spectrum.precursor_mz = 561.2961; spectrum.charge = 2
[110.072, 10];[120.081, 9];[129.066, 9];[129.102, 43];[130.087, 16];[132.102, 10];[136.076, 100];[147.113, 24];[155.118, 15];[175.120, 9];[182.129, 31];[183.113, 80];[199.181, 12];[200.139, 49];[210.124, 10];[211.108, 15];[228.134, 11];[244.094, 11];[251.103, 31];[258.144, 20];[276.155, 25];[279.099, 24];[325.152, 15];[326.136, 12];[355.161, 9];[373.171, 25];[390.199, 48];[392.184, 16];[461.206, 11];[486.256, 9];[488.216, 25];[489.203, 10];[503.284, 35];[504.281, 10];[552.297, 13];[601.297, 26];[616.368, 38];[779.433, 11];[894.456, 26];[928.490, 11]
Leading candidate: QVDYLINEK 99%
Molecular formula: C50H80N12O17 | Precursor mass error: +1.1 ppm | Bonds covered: 7 of 8 | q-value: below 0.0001 | From protein: Aspartate aminotransferase (GOT1, A0A5F9CJY4) | Protein's organism: Oryctolagus cuniculus | Measured neutral mass: 1120.578 Da
Matched peaks:
[110.072, 10] (?);[120.081, 9] (?);[129.066, 9] (?);[129.102, 43] (y1-H2O);[130.087, 16] (y1-NH3);[132.102, 10] (?);[136.076, 100] (Y immonium);[147.113, 24] (y1);[155.118, 15] (?);[175.120, 9] (?);[182.129, 31] (?);[183.113, 80] (?);[199.181, 12] (?);[200.139, 49] (a2);[210.124, 10] (b2-H2O);[211.108, 15] (b2-NH3);[228.134, 11] (b2);[244.094, 11] (int. NE);[251.103, 31] (int. DY-CO);[258.144, 20] (y2-H2O);[276.155, 25] (y2);[279.099, 24] (int. DY);[325.152, 15] (b3-H2O);[326.136, 12] (b3-NH3);[355.161, 9] (?);[373.171, 25] (y3-NH3);[390.199, 48] (y3);[392.184, 16] (int. DYL);[461.206, 11] (?);[486.256, 9] (y4-NH3);[488.216, 25] (b4-H2O);[489.203, 10] (b4-NH3);[503.284, 35] (y4);[504.281, 10] (int. YLIN);[552.297, 13] (?);[601.297, 26] (b5-H2O);[616.368, 38] (y5);[779.433, 11] (y6);[894.456, 26] (y7);[928.490, 11] (?)

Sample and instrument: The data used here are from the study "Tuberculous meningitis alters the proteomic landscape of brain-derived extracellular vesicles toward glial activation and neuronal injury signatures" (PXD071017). Species: Oryctolagus cuniculus. Brain-derived extracellular vesicles were isolated from young rabbits with tuberculous meningitis (Mycobacterium tuberculosis infection) and from age-matched uninfected controls. Label-free proteomics compared the EV protein content between infected and uninfected animals, with 5 animals per group. The sample: material: brain-derived extracellular vesicles. Protease for the digest: trypsin. Acquisition instrument: Orbitrap Exploris 240.